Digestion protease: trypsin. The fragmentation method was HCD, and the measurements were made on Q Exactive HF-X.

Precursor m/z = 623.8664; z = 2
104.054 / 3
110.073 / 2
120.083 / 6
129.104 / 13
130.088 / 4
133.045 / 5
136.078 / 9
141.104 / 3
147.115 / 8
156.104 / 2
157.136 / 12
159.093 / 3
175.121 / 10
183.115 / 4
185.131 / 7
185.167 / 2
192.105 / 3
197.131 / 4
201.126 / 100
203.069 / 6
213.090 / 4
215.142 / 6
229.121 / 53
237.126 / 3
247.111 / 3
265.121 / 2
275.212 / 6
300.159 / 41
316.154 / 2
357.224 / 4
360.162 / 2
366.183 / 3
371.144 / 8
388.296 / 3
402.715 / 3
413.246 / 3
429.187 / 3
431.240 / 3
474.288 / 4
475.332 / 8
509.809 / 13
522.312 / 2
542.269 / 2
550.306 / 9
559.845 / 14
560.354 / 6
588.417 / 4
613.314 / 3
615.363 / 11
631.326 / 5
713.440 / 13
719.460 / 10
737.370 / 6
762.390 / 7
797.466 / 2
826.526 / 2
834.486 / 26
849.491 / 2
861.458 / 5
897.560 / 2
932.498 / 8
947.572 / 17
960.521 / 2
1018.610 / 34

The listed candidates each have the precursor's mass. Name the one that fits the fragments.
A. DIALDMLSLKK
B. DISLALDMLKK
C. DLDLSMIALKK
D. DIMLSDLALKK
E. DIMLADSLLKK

A, that is, DIALDMLSLKK. Matched b and y ions: 14 for A, 7 for B, 6 for C, 7 for D and 8 for E.

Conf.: almost certain, 99%
Marked peaks:
- immonium M, 104.054
- y1-H2O, 129.104
- y1-NH3, 130.088
- y1, 147.115
- int. IA-CO, 157.136
- int. IA, 185.131
- a2, 201.126
- b2, 229.121
- y2, 275.212
- b3, 300.159
- int. LDM, 360.162
- y3, 388.296
- b4, 413.246
- y8 2+, 474.288
- y4, 475.332
- y9 2+, 509.809
- y5, 588.417
- y6, 719.460
- y7, 834.486
- y8, 947.572
- y9, 1018.610